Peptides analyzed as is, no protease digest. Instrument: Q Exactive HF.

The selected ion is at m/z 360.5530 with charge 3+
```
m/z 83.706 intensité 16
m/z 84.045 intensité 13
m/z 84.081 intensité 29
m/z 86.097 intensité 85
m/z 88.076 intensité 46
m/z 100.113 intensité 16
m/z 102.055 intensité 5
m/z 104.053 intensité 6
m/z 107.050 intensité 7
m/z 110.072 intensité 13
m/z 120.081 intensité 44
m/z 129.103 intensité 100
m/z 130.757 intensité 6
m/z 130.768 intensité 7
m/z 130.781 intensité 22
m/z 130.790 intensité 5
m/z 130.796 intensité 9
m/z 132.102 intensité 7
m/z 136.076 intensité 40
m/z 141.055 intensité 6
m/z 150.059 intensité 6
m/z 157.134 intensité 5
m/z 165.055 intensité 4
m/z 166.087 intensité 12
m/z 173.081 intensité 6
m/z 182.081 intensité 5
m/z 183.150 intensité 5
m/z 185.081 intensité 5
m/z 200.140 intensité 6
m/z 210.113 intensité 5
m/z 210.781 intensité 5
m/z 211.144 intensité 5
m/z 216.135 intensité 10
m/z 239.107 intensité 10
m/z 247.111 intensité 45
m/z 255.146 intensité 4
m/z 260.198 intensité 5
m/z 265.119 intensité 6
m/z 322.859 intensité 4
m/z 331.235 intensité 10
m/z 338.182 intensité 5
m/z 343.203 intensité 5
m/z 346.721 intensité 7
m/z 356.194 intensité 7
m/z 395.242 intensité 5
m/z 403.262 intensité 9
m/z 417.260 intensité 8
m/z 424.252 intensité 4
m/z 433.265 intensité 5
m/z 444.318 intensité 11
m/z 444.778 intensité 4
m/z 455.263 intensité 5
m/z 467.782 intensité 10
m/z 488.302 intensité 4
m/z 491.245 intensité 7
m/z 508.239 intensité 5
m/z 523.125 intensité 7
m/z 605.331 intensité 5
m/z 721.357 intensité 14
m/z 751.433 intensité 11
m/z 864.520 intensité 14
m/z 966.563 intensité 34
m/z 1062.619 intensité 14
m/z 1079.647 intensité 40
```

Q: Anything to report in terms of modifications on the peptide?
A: No reportable modification.

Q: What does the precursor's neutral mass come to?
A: The value is 1078.637 Da, the product of (m/z − 1.00728) and 3.

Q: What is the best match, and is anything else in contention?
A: SKYEKLAKI - very strong, 99%

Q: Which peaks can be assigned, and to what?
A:
y1: 132.102
y2: 260.198
y3: 331.235
y4: 444.318
y7: 864.520
b2: 216.135
b4: 508.239
y7-NH3²⁺: 424.252
y8-NH3²⁺: 488.302
p: 1079.647
imm. E-H2O: 84.045
imm. K-NH3: 84.081
imm. L/I: 86.097
imm. E: 102.055
imm. Y: 136.076

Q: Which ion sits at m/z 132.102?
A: m/z 132.102 is y1: the last residue (I), charge 1+.

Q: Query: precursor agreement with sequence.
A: Computed m/z 360.5535, giving -1.4 ppm error.